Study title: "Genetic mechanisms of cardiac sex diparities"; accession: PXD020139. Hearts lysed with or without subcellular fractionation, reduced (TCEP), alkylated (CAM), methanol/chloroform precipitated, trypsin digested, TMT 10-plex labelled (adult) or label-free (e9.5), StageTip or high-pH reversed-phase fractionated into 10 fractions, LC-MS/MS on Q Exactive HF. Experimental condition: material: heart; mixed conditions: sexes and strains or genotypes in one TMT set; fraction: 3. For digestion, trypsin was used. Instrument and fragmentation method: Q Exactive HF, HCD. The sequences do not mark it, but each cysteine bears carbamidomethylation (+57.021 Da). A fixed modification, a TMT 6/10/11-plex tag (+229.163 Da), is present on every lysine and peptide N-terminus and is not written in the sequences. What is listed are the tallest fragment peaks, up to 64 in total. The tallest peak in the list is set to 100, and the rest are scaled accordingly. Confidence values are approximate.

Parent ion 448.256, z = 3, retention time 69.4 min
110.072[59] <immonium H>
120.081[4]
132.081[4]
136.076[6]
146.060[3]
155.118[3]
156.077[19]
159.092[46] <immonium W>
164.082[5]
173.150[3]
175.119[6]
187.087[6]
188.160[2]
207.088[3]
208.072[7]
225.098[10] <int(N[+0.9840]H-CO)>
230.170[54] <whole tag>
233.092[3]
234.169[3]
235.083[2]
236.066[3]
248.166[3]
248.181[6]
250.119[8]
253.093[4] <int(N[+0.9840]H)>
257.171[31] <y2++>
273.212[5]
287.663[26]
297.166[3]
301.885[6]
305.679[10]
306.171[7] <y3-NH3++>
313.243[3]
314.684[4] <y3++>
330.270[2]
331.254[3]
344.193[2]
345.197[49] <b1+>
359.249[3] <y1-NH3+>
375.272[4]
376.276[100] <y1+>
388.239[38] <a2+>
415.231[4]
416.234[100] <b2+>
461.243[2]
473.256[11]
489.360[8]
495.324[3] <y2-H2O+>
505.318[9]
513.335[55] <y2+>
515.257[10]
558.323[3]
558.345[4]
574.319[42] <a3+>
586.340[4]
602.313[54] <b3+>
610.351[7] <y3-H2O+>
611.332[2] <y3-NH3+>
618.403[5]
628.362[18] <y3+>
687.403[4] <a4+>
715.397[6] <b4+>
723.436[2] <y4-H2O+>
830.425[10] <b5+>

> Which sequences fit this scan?
DAWLN[+0.9840]HK (0.99)

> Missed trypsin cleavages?
The peptide contains none.

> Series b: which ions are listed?
b1, b2, b3, b4 and b5.

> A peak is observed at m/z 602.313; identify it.
That's b3+ at m/z 602.313, in other words the first 3 residues (DAW), charge 1+.

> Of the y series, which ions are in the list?
y1, y2 and y3.